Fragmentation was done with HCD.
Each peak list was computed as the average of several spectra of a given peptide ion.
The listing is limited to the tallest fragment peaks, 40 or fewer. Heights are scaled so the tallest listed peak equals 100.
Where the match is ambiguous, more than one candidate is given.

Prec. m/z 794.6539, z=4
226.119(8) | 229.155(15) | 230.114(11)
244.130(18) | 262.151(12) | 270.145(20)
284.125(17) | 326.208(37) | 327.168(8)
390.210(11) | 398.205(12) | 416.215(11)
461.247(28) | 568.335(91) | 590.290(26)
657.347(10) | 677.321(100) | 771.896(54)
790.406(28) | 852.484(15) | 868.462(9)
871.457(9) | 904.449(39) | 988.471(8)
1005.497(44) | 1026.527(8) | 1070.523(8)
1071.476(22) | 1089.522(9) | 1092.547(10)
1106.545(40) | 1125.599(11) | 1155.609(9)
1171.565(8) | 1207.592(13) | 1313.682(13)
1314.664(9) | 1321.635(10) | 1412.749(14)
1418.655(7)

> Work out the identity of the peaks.
* 677.321 = y6
* 1005.497 = y9
* 1106.545 = y10
* 904.449 = y8
* 461.247 = y4
* 790.406 = y7
* 590.290 = y5
* 270.145 = b3-H2O
* 1412.749 = b14
* 1207.592 = y11
* 1313.682 = b13
* 398.205 = b5-H2O
* 262.151 = y2
* 390.210 = y3
* 416.215 = b5
* 1321.635 = y12
* 1089.522 = y10-NH3
* 1314.664 = b13 13C
* 1155.609 = b11
* 327.168 = b4-H2O
* 1026.527 = b20-H2O^2
* 988.471 = y9-NH3
* 1418.655 = y13-NH3

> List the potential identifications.
SSLGAIQNRLDSAVTNLNNTTTNLSEAQSR
Match probability: 0.99

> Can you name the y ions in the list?
y2, y3, y4, y5, y6, y7, y8, y9, y10, y11 and y12.

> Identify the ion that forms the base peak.
m/z 677.321 is identified as y6, representing the last 6 residues (SEAQSR), charge 1+.

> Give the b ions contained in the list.
b5, b11, b13 and b14.

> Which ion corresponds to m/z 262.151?
Ion: y2. m/z: 262.151. Corresponds to the last 2 residues (SR), charge 1+.